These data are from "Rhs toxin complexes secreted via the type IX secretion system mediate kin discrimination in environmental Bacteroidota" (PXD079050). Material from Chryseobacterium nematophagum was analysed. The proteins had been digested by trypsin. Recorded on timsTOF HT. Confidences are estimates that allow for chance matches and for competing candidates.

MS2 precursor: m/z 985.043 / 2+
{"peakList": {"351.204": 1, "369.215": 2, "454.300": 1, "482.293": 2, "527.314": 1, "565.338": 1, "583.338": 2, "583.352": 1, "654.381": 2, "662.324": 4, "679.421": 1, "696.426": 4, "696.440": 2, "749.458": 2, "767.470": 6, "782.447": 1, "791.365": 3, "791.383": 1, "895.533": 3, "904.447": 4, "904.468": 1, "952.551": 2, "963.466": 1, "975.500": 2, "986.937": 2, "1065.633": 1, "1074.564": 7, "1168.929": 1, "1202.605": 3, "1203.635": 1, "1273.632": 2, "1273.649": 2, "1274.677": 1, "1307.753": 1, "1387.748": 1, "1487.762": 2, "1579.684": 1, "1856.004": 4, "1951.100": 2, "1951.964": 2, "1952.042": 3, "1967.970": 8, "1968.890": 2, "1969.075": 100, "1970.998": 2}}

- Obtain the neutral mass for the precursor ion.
  First m/z − 1.00728, then × 2: 1968.071 Da.

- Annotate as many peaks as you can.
  662.324 [y_7], 791.365 [y_8], 904.447 [y_9], 1074.564 [y_11], 1202.605 [y_12], 1273.649 [y_13], 1487.762 [y_15], 1856.004 [y_19], 369.215 [b_4], 482.293 [b_5], 583.338 [b_6], 696.426 [b_7], 767.470 [b_8], 895.533 [b_9], 952.551 [b_10], 1065.633 [b_11], 1307.753 [b_13], 351.204 [b_4-H2O], 565.338 [b_6-H2O], 749.458 [b_8-H2O], 454.300 [a_5], 1969.075 [prec]

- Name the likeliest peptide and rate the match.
  #1 IPASITLAQGLLETGGGQSR | 99%

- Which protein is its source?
  LysM peptidoglycan-binding domain-containing protein (D1632_07325, A0A3M7LBL0), residues 44 to 63 (other genes whose proteins hold it: 1).

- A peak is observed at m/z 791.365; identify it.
  m/z 791.365 is due to y_8, that is, the last 8 residues (ETGGGQSR), charge 1+.